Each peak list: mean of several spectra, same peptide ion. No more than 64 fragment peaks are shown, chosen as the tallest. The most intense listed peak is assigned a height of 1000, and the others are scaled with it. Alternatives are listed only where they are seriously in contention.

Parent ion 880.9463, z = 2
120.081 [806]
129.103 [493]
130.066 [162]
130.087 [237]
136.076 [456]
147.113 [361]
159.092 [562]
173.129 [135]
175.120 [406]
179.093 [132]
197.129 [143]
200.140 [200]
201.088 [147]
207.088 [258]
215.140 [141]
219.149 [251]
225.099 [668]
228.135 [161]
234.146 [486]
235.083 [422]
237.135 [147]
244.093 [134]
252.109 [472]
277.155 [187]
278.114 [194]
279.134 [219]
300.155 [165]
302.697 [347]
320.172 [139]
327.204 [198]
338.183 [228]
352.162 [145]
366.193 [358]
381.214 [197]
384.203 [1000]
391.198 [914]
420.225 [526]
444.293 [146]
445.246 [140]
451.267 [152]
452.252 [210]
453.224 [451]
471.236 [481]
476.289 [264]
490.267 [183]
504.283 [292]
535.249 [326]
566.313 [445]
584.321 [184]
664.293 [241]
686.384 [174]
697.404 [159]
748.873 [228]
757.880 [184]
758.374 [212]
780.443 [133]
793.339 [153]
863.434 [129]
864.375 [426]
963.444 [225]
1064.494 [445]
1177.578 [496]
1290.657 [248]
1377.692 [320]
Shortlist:
- FVHSILTVAEEDWSK	99%
PTMs: none; Calculated mass: 1759.8781 Da; Cleavages seen: 13 of 14; Order not fixed by the main ion series: F1-V2
Fragment matches:
120.081 [806] immonium F
129.103 [493] y1-H2O
130.066 [162] unknown
130.087 [237] y1-NH3
136.076 [456] unknown
147.113 [361] y1
159.092 [562] immonium W
173.129 [135] unknown
175.120 [406] unknown
179.093 [132] unknown
197.129 [143] int(LT-H2O)
200.140 [200] unknown
201.088 [147] int(AE)
207.088 [258] int(HS-H2O)
215.140 [141] int(LT)
219.149 [251] a2
225.099 [668] int(HS)
228.135 [161] unknown
234.146 [486] y2
235.083 [422] unknown
237.135 [147] int(VH)
244.093 [134] unknown
252.109 [472] unknown
277.155 [187] unknown
278.114 [194] unknown
279.134 [219] unknown
300.155 [165] int(VAE)
302.697 [347] unknown
320.172 [139] int(HSI-H2O)
327.204 [198] unknown
338.183 [228] int(HSI)
352.162 [145] unknown
366.193 [358] b3-H2O
381.214 [197] unknown
384.203 [1000] b3
391.198 [914] unknown
420.225 [526] y3
444.293 [146] unknown
445.246 [140] unknown
451.267 [152] int(HSIL)
452.252 [210] unknown
453.224 [451] b4-H2O
471.236 [481] b4
476.289 [264] unknown
490.267 [183] unknown
504.283 [292] unknown
535.249 [326] y4
566.313 [445] b5-H2O
584.321 [184] b5
664.293 [241] y5
686.384 [174] unknown
697.404 [159] b6
748.873 [228] y13-H2O 2+
757.880 [184] y13 2+
758.374 [212] y13 2+ M+1
780.443 [133] b7-H2O
793.339 [153] y6
863.434 [129] unknown
864.375 [426] y7
963.444 [225] y8
1064.494 [445] y9
1177.578 [496] y10
1290.657 [248] y11
1377.692 [320] y12

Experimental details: The material is from Escherichia coli. How were the ions fragmented? By HCD.